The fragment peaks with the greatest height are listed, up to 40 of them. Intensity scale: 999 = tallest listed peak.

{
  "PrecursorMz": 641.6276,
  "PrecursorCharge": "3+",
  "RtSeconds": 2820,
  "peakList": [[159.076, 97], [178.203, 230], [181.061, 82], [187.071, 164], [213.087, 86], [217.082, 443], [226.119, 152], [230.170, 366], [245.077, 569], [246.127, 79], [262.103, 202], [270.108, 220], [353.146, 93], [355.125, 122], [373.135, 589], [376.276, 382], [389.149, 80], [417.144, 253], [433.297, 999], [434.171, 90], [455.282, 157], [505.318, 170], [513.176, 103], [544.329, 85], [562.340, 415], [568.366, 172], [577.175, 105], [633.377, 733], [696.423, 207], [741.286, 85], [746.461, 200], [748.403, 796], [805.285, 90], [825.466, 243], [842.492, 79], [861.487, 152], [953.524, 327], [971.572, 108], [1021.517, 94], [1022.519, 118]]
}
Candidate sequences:
* DEQIPDGM[+15.9949]C[+57.0215]IDAEGK[+229.1629] (prob. 0.95)
Calculated monoisotopic mass: 1921.8600 Da
Mass error: +0.5 ppm
Taxon: Mus musculus
Neutral mass: 1921.861 Da
Assigned peaks: int DA-CO = 159.076 | int DA = 187.071 | int PD = 213.087 | a2 = 217.082 | intact tag = 230.170 | b2 = 245.077 | int PDG = 270.108 | b3-H2O = 355.125 | b3 = 373.135 | y1 = 376.276 | int C[+57.0215]ID = 389.149 | int PDGM[+15.9949] = 417.144 | y2 = 433.297 | y3-H2O = 544.329 | y3 = 562.340 | int PDGM[+15.9949]C[+57.0215] = 577.175 | y4 = 633.377 | y5 = 748.403 | y6 = 861.487 | y7 = 1021.517 | y7 M+1 = 1022.519

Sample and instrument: The sample comes from Mus musculus. The peptides come from proteins digested with trypsin. Note that the data were acquired on Orbitrap Fusion Lumos with HCD fragmentation.